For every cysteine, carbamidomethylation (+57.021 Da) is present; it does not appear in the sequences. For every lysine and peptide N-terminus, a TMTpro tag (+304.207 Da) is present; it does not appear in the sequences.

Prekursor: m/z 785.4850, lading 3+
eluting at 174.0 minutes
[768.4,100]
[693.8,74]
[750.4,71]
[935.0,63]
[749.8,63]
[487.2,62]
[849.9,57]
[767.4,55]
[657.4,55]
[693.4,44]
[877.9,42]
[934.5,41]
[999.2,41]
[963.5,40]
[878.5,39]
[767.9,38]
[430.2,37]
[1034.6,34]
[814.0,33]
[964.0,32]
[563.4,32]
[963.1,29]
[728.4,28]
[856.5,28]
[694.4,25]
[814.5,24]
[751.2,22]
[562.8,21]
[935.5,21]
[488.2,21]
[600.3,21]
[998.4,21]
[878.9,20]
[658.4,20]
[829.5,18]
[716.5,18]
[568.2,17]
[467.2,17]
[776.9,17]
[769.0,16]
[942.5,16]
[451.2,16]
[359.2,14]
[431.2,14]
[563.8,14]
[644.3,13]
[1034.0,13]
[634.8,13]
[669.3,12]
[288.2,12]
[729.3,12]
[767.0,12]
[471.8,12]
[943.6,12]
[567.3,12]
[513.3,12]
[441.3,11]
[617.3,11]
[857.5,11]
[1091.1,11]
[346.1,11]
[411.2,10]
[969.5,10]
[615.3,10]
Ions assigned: 288.2 is y2, 359.2 is y3, 430.2 is y4, 431.2 is y4 iso1, 487.2 is y5, 488.2 is y5 iso1, 563.4 is y13++, 600.3 is y6, 617.3 is b3, 657.4 is y7, 658.4 is y7 iso1, 693.8 is b11++, 716.5 is b4, 728.4 is y8, 729.3 is y8 iso1, 750.4 is b12++, 767.4 is y9-H2O, 814.0 is b14++, 829.5 is b5, 849.9 is b15++, 856.5 is y10, 857.5 is y10 iso1, 877.9 is b16++, 935.0 is b17++, 942.5 is b6, 943.6 is b6 iso1, 963.5 is b18++, 969.5 is y11, 1034.6 is b20++
Best candidate: QALVLLTVSGVLAGAGLGAALR
Assignment confidence: 0.99
Formula: C100[13C]7H189N27[15N]2O29; Calculated mass: 2353.4382 Da; Precursor error: -2.1 ppm; Intensity explained: 53%; Measured neutral mass: 2353.433 Da

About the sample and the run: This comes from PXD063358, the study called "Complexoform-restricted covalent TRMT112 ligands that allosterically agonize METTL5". Species of origin: Homo sapiens. Sample details: strain: Ramos; material: cells; extract: streptavidin enrichment of probe-labelled proteins (protein-directed ABPP); method: TMT multiplex, MS3, Orbitrap; multiplexed conditions: DMSO or competitors FWG-1A, FWG-1B, FWG-2A, FWG-2B (50 µM, 3 h) followed by alkyne probes FWG-3A, FWG-3B, FWG-4A, FWG-4B (10 µM, 1 h); fraction: 06. enzyme=trypsin. Ion dissociation was performed by CID. Low-resolution MS/MS; allow 0.5 m/z on fragment masses.